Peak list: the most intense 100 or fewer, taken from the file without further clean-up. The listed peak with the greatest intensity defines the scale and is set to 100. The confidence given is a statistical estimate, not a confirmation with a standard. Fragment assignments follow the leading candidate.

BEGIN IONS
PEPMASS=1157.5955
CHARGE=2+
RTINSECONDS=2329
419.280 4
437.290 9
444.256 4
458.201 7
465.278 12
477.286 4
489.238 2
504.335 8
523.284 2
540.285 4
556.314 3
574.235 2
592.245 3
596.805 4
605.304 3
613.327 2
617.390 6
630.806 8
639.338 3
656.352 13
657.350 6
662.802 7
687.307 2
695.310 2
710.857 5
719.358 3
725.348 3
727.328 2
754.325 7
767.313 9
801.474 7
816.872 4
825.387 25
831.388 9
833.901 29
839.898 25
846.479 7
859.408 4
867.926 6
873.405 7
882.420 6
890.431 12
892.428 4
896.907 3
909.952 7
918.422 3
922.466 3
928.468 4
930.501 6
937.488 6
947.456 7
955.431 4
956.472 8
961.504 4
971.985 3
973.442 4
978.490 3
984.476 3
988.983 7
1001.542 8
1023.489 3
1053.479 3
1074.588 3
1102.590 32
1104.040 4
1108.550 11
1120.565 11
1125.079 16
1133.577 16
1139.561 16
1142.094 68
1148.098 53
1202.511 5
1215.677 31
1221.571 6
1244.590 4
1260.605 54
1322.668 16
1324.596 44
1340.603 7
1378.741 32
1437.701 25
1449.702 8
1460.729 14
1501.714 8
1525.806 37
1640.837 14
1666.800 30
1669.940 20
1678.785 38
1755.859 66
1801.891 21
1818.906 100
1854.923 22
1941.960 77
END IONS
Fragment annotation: 930.501 is y8, 1001.542 is y9, 1102.590 is y10, 1215.677 is y11, 1378.741 is y12, 1525.806 is y13, 1640.837 is y14, 1755.859 is y15, 1854.923 is y16, 1941.960 is y17, 918.422 is b9-H2O
Proposed sequence: SATISVDDFYLTAEGQAELRK - 90%
Theoretical neutral mass: 2313.1489 Da
Cleavages seen: 10 of 20
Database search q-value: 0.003
Residues whose order the peaks leave open: S1-I4, E14-K21

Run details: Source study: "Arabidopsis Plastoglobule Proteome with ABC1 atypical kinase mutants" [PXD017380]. Sample organism: Arabidopsis thaliana. Conditions of this sample: strain: Col-0; time: 2.5 weeks growth; medium: soil, 16 hour photoperiod. Protease used: trypsin. Measurements were performed with Q Exactive as the instrument.